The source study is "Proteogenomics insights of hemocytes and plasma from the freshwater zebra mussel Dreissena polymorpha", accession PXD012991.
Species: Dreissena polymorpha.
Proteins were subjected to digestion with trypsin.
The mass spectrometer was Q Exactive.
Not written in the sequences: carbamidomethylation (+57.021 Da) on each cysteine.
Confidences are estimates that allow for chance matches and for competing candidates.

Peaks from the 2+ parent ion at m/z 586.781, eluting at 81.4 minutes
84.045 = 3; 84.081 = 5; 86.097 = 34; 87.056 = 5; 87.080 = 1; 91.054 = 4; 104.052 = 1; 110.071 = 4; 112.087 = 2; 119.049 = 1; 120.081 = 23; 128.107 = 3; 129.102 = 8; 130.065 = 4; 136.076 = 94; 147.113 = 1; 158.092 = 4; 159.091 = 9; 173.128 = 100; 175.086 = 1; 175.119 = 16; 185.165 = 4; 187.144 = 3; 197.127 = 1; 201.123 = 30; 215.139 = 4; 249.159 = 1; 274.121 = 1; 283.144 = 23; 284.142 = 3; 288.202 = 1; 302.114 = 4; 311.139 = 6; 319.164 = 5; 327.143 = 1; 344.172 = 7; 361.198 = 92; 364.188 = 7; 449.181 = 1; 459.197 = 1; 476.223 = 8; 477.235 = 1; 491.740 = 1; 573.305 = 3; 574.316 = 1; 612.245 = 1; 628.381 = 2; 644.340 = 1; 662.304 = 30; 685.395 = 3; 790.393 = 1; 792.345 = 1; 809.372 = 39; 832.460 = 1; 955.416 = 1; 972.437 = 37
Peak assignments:
175.119: y1 +R
361.198: y2 +W
476.223: y3 +D
662.304: y4 +W
809.372: y5 +F
972.437: y6 +Y
201.123: b2 +SL
364.188: b3 +Y
158.092: y1-NH3
344.172: y2-NH3
459.197: y3-NH3
792.345: y5-NH3
955.416: y6-NH3
173.128: a2
274.121: int(WD-CO)
283.144: int(YF-CO)
302.114: int(WD)
311.139: int(YF)
449.181: int(FWD)
612.245: int(YFWD)
86.097: imm L/I
112.087: imm R-NH3
120.081: imm F
136.076: imm Y
159.091: imm W
Proposed sequence: SLYFWDWR
Probability correct: 99%
PTMs: none
Share of listed intensity explained: 88%
Order taken from the database: S1-L2